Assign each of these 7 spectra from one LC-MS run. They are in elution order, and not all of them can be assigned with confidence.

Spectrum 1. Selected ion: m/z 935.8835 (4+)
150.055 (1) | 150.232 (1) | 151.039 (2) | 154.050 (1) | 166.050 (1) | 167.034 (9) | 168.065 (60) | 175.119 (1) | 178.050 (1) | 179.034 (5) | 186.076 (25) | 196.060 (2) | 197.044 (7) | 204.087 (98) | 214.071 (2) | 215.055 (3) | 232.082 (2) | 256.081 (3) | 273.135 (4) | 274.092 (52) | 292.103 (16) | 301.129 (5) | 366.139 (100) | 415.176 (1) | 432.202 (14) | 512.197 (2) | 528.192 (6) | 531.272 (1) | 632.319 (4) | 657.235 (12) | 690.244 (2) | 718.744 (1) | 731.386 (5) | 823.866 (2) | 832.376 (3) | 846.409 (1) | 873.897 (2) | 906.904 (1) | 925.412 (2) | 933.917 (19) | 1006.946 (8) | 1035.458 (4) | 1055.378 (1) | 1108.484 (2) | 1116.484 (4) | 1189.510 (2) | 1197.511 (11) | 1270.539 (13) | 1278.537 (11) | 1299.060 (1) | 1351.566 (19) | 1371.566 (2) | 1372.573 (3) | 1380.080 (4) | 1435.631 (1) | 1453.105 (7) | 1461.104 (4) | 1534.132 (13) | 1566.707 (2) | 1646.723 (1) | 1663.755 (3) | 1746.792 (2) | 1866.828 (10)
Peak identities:
- 175.119: y1 +R
- 432.202: y3 +PC[Carbamidomethyl]
- 531.272: y4 +V
- 632.319: y5 +T
- 731.386: y6 +V
- 846.409: y7 +D
- 301.129: b2 +HY
- 415.176: y3-NH3
- 273.135: a2
- 168.065: oxonium HexNAc-2H2O
- 186.076: oxonium HexNAc-H2O
- 204.087: oxonium HexNAc
- 366.139: oxonium HexHexNAc
- 512.197: oxonium HexHexNAcFuc
- 528.192: oxonium Hex2HexNAc
- 832.376: Y0²⁺
- 933.917: Y1²⁺
- 1006.946: Y1+Fuc²⁺
- 1035.458: Y2²⁺
- 1108.484: Y2+Fuc²⁺
- 1116.484: Y3²⁺
- 1197.511: Y4²⁺
- 1278.537: Y5²⁺
- 1663.755: Y0
- 1866.828: Y1
ID: HYTNSSQDVTVPC[Carbamidomethyl]R carrying about 2077 Da of N-glycan of unsettled composition [fairly confident]
Observed mass: 3739.505 Da

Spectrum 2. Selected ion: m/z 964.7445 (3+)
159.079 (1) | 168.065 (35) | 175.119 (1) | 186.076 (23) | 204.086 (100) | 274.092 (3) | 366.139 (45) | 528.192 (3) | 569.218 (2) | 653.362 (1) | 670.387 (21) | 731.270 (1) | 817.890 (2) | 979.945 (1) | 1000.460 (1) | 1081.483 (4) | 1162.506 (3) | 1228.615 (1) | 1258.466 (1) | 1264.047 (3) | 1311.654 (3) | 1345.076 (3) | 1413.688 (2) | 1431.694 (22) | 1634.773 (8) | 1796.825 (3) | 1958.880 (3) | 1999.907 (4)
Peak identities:
- 175.119: y1 +R
- 670.387: y6
- 653.362: y6-NH3
- 168.065: oxonium HexNAc-2H2O
- 186.076: oxonium HexNAc-H2O
- 204.086: oxonium HexNAc
- 366.139: oxonium HexHexNAc
- 528.192: oxonium Hex2HexNAc
- 817.890: Y2²⁺
- 979.945: Y4²⁺
- 1228.615: Y0
- 1431.694: Y1
- 1634.773: Y2
- 1796.825: Y3
- 1958.880: Y4
ID: EN[Glycan:HexNAc5Hex4]ISDPTSPLR [fairly confident]
Chemical formula: C115H190N20O65
Intensity explained: 90%
Observed mass: 2891.212 Da
Order not shown by the fragments: E1-D5, P6-L10

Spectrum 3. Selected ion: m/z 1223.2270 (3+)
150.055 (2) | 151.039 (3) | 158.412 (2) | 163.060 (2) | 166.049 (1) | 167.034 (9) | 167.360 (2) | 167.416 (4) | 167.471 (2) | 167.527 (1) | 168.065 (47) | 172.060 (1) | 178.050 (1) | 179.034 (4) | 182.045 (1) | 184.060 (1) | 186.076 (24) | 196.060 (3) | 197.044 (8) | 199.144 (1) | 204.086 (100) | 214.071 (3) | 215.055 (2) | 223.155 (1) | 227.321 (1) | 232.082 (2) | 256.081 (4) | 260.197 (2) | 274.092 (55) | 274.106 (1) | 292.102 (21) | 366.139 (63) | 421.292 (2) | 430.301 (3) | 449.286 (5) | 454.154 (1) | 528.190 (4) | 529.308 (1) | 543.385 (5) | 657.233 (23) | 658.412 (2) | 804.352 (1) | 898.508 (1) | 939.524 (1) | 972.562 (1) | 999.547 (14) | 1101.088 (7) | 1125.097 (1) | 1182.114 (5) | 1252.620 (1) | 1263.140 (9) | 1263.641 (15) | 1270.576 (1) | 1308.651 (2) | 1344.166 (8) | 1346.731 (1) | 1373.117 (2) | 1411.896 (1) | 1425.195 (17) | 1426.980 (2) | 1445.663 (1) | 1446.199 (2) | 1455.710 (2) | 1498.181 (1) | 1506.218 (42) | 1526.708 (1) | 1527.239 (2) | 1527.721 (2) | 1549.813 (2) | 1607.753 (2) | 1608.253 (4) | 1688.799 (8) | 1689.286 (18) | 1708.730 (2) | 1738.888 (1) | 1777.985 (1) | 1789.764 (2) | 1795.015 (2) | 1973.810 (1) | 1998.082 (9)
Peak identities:
- 260.197: y2 +IK
- 430.301: y4 +GL
- 543.385: y5 +I
- 658.412: y6 +D
- 972.562: y9 +SQV
- 1346.731: y12 +PNY
- 199.144: b2 +VV
- 449.286: b4 +LH
- 1252.620: b11
- 421.292: a4
- 168.065: oxonium HexNAc-2H2O
- 186.076: oxonium HexNAc-H2O
- 204.086: oxonium HexNAc
- 274.092: oxonium NeuAc-H2O
- 292.102: oxonium NeuAc
- 366.139: oxonium HexHexNAc
- 528.190: oxonium Hex2HexNAc
- 657.233: oxonium HexHexNAcNeuAc
- 999.547: Y1²⁺
- 1101.088: Y2²⁺
- 1182.114: Y3²⁺
- 1263.140: Y4²⁺
- 1344.166: Y5²⁺
- 1795.015: Y0
- 1998.082: Y1
- 1263.641: Y4²⁺ 13C
ID: VVLHPN[Glycan:HexNAc3Hex6NeuAc1]YSQVDIGLIK [fairly confident]
Chemical formula: C154H251N25O76
Intensity explained: 70%
Observed mass: 3666.659 Da
Order not shown by the fragments: L3-H4, P5-Y7, S8-V10, G13-L14, I15-K16

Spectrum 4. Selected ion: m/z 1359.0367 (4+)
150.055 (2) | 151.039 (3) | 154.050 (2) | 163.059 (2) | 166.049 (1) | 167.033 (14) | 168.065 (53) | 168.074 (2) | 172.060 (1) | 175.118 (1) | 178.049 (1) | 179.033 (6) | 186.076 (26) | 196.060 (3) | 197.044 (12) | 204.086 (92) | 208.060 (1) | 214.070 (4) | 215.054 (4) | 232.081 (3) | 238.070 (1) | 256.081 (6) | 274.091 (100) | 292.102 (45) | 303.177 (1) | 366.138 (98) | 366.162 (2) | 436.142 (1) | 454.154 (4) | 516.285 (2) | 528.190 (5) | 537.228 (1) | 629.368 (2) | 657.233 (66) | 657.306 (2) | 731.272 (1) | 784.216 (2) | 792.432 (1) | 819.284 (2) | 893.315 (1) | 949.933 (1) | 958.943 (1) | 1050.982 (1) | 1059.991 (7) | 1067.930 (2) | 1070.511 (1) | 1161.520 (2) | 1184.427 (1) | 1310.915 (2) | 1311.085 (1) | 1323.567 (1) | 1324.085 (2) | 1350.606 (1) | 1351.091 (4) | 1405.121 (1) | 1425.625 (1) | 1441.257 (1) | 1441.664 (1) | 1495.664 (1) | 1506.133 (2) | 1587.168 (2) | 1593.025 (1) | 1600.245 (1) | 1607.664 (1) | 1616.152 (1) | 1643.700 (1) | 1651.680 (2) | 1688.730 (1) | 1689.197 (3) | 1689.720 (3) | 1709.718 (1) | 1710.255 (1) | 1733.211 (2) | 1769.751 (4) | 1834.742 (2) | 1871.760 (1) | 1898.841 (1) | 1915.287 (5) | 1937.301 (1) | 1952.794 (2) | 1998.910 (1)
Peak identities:
- 175.118: y1 +R
- 303.177: y2 +Q
- 516.285: y4 +NV
- 629.368: y5 +L
- 792.432: y6 +Y
- 168.065: oxonium HexNAc-2H2O
- 186.076: oxonium HexNAc-H2O
- 204.086: oxonium HexNAc
- 274.091: oxonium NeuAc-H2O
- 292.102: oxonium NeuAc
- 366.138: oxonium HexHexNAc
- 528.190: oxonium Hex2HexNAc
- 657.233: oxonium HexHexNAcNeuAc
- 1059.991: Y1²⁺
- 1161.520: Y2²⁺
- 1323.567: Y4²⁺
- 366.162: internal TTY
ID: QDQC[Carbamidomethyl]IYN[Glycan:HexNAc6Hex7NeuAc4]TTYLNVQR [fairly confident]
Chemical formula: C215H342N34O125S
Intensity explained: 78%
Observed mass: 5432.118 Da
Order not shown by the fragments: Q1-T9, N12-V13

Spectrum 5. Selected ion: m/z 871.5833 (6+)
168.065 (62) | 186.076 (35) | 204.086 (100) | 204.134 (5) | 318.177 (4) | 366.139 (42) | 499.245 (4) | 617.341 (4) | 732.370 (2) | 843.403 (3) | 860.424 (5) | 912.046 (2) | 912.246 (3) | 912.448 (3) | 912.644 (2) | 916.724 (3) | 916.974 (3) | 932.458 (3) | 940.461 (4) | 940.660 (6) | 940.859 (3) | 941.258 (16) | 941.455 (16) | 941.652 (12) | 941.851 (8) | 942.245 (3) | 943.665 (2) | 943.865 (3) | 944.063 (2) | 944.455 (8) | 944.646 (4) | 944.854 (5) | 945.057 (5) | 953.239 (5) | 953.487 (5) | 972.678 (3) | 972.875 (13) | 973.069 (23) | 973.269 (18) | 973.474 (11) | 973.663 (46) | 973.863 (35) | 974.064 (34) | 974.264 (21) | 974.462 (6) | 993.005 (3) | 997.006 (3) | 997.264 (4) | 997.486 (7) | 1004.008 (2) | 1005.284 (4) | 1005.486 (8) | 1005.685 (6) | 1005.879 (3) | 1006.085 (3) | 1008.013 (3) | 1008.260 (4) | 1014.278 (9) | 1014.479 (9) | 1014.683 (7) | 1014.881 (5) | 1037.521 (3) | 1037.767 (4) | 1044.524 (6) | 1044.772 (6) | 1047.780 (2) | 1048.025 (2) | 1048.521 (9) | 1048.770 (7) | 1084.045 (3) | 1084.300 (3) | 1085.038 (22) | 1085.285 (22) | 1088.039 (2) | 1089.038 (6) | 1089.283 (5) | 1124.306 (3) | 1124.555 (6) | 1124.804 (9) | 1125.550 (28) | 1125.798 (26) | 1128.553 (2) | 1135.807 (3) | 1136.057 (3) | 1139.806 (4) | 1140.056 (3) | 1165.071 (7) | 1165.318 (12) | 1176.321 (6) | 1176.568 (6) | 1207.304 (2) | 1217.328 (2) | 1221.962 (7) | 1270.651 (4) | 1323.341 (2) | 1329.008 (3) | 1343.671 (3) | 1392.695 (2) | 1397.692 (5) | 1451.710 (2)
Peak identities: none made
ID: unassigned
Observed mass: 5223.456 Da

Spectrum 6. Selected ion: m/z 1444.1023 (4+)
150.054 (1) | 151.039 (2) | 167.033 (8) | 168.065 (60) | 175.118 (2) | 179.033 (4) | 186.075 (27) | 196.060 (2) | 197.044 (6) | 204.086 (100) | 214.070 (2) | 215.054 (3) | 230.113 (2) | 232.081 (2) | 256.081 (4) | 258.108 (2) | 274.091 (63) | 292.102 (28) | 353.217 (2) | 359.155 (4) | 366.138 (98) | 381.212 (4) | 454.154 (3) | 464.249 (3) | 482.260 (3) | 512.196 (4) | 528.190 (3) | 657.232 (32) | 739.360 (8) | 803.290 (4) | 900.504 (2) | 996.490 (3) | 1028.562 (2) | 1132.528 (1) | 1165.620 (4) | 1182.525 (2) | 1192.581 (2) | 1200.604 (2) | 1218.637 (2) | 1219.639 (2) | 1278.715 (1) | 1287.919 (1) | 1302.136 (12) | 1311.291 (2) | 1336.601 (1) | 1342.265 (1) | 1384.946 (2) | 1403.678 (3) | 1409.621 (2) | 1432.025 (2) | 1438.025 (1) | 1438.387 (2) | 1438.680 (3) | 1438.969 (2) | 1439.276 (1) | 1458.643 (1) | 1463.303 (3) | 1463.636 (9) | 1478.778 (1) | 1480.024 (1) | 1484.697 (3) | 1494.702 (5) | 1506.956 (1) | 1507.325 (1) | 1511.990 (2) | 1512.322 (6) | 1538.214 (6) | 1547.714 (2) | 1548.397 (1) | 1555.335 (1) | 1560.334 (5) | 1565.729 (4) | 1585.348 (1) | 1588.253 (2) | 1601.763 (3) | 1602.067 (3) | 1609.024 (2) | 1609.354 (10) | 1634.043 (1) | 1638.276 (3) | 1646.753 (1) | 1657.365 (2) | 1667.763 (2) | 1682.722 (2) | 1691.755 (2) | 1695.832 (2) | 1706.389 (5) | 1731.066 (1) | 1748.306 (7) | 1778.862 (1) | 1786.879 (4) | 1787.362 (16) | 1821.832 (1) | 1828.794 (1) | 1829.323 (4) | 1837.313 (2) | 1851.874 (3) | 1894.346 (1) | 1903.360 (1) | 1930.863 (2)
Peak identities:
- 175.118: y1 +R
- 900.504: y7
- 1028.562: y8 +Q
- 1165.620: y9 +H
- 1278.715: y10 +I
- 1478.778: y12 +AE
- 168.065: oxonium HexNAc-2H2O
- 186.075: oxonium HexNAc-H2O
- 204.086: oxonium HexNAc
- 274.091: oxonium NeuAc-H2O
- 292.102: oxonium NeuAc
- 366.138: oxonium HexHexNAc
- 512.196: oxonium HexHexNAcFuc
- 528.190: oxonium Hex2HexNAc
- 657.232: oxonium HexHexNAcNeuAc
- 1200.604: Y0²⁺
- 1302.136: Y1²⁺
- 1403.678: Y2²⁺
- 1484.697: Y3²⁺
- 1565.729: Y4²⁺
- 1646.753: Y5²⁺
ID: FN[Glycan:HexNAc6Hex7Fuc1NeuAc3]LTETSEAEIHQSFQHLLR selected as M+1 [fairly confident]
Chemical formula: C235H371N39O127
Intensity explained: 66%
Observed mass: 5772.380 Da (M+1 peak)
Order not shown by the fragments: F1-E8, A9-E10, S14-L19

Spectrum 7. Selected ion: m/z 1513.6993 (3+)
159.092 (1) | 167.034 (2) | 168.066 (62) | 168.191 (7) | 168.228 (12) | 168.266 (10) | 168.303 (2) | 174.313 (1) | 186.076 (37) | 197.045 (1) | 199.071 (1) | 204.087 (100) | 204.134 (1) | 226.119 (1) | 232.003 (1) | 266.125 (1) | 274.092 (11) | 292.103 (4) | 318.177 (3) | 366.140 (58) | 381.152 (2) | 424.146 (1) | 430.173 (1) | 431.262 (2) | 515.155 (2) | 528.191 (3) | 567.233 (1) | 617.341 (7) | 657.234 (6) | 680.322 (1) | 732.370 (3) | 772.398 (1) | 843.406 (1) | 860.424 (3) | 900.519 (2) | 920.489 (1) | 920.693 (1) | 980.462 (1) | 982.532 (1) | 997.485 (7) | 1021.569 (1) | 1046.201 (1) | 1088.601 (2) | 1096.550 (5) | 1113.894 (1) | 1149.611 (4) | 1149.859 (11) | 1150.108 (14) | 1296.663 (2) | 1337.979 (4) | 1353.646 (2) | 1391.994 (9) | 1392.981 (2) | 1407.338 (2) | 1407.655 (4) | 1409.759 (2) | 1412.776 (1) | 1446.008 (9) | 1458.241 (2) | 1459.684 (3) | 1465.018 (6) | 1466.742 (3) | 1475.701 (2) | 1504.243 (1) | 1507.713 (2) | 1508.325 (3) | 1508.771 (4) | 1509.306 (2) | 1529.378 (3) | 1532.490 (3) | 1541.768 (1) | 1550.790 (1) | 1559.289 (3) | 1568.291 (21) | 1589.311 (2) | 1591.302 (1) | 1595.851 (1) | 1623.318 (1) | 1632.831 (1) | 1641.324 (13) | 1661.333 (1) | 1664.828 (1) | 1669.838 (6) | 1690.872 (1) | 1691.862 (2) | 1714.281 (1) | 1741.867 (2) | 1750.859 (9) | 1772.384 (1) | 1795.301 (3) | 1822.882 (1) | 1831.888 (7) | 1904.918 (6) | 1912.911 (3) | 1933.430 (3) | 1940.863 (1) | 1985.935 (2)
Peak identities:
- 204.134: y2 +GK
- 318.177: y3 +N
- 431.262: y4 +L
- 617.341: y5 +W
- 732.370: y6 +D
- 860.424: y7 +Q
- 997.485: y8 +H
- 1096.550: y9 +V
- 1296.663: y11 +TV
- 1409.759: y12 +L
- 1595.851: y14 +SV
- 843.406: y7-NH3
- 980.462: y8-NH3
- 1407.655: b12-NH3
- 168.066: oxonium HexNAc-2H2O
- 186.076: oxonium HexNAc-H2O
- 204.087: oxonium HexNAc
- 366.140: oxonium HexHexNAc
- 528.191: oxonium Hex2HexNAc
- 1466.742: Y0²⁺
- 1568.291: Y1²⁺
- 1641.324: Y1+Fuc²⁺
- 1669.838: Y2²⁺
- 1750.859: Y3²⁺
- 1831.888: Y4²⁺
- 1912.911: Y5²⁺
- 266.125: internal HQ
- 381.152: internal HQD
- 430.173: internal QDW
- 567.233: internal HQDW
- 159.092: W immonium
ID: EEQFNSTFRVVSVLTVVHQDWLNGK with an N-glycan of about 1607 Da, composition not settled [fairly confident]
Observed mass: 4538.076 Da

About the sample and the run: Tissue samples come in paired C and N pieces from nine donors (G2–G10), possibly cancer and adjacent normal tissue. Plasma and RB samples were processed in triplicate with additional pretreatment variants (SMSC, RPR). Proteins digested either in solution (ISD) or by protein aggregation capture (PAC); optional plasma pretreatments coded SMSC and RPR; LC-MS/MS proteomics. Sample details: material: plasma. Protein cleavage by trypsin. Fragmentation was carried out by HCD.